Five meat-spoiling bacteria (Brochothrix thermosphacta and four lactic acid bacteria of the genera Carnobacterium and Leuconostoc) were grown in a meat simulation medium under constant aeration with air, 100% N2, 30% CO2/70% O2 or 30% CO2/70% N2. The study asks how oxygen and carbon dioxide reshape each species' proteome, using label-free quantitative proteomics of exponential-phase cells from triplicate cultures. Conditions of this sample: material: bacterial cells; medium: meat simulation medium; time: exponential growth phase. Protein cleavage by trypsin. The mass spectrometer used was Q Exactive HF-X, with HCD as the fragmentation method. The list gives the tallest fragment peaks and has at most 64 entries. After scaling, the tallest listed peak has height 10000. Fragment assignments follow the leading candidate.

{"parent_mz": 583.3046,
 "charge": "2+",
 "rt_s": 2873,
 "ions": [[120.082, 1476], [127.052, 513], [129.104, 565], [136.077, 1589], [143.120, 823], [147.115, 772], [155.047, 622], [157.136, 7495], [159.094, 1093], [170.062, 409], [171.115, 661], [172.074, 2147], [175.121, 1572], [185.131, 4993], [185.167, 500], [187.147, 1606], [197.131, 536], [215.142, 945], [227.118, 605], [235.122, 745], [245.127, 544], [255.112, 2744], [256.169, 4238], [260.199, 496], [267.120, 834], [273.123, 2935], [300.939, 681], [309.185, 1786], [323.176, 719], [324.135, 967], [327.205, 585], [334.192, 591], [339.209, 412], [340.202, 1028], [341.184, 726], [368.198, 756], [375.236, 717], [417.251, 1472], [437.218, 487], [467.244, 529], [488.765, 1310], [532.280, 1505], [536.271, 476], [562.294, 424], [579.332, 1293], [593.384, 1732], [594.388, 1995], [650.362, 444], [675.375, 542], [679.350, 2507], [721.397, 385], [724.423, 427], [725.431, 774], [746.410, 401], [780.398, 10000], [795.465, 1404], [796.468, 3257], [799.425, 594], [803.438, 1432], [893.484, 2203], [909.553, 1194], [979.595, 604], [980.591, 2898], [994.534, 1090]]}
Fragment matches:
mz,ion
175.121,y1
417.251,y3
532.280,y4
679.350,y5
780.398,y6
893.484,y7
994.534,y8
172.074,b2
273.123,b3
488.765,y8-H2O++
155.047,b2-NH3
255.112,b3-H2O
368.198,b4-H2O
245.127,a3
120.082,imm. F
Call: GNTITFDLER
Confidence: 0.99
Lower-ranked matches: -
Modifications: none | Chemical formula: C50H80N14O18 | Backbone bonds with an ion: 7 of 9 | Measured neutral mass: 1164.595 Da